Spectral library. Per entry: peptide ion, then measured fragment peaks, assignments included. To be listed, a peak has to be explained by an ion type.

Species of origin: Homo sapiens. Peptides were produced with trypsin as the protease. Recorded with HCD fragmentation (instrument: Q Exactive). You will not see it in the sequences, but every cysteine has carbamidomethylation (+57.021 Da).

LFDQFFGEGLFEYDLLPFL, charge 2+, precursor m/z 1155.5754
136.076 9 immonium Y
183.150 4 internal LP-CO
211.144 7 internal LP
217.134 100 internal PF-CO
233.166 5 a2
244.092 5 internal DQ
245.129 89 internal PF
261.160 5 b2
277.118 5 internal FE
279.170 44 y2
358.213 7 y3-H2O
376.224 96 y3
391.161 7 internal FDQ
447.224 4 internal EGLF
489.310 11 y4
504.244 5 b4
538.231 5 internal FDQF
555.210 3 internal FEYD
623.321 5 a5
633.294 2 b5-H2O
634.297 2 b5-NH3
651.311 8 b5
780.358 5 b6-H2O
798.375 5 b6
1041.461 5 b9
1430.659 2 b12
1431.673 3 b12 isotope
Estimated probability: 0.99

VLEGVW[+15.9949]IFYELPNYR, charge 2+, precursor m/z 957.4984
136.076 18 immonium Y
159.092 30 immonium W
175.118 13 y1
185.165 45 a2
187.071 7 internal EG
213.160 42 b2
243.135 19 internal LE
286.141 20 internal EGV
300.156 16 internal LEG
359.173 7 internal GVW[+15.9949]
371.229 9 a4
399.224 21 b4
532.252 21 y4-NH3
549.278 61 y4
662.365 43 y5
791.406 24 y6
954.469 49 y7
1101.533 100 y8
1214.625 24 y9
1215.626 32 y9 isotope
1398.678 15 y10-H2O
1399.691 23 y10-H2O isotope
1416.697 64 y10
1572.788 24 y12
1701.820 7 y13
Estimated probability: 0.90

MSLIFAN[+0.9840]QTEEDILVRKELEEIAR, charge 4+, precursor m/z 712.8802
173.129 27 internal SL-CO
175.119 19 y1
191.085 17 a2
191.118 21 internal FA-CO
199.181 21 internal LI-CO
201.070 18 b2-H2O
201.124 28 internal SL
219.080 26 b2
219.114 12 internal FA
227.176 8 internal LI
233.165 21 internal IF-CO
244.093 15 internal N[+0.9840]Q
261.160 17 internal IF
314.153 61 b3-H2O
332.164 34 b3
678.408 18 y11++
729.377 8 y18+++
734.944 34 y12++
792.462 23 y13++
842.436 14 y7-NH3
856.978 35 y14++
888.440 28 b8-H2O
921.497 34 y15++
963.507 8 y16-NH3++
972.026 100 y16++
1027.543 8 y17-NH3++
1036.058 17 y17++
1093.568 43 y18++
1129.102 32 y19++
1202.632 18 y20++
Estimated probability: 0.90
Other candidates: MSLIFANQ[+0.9840]TEEDILVRKELEEIAR 0.05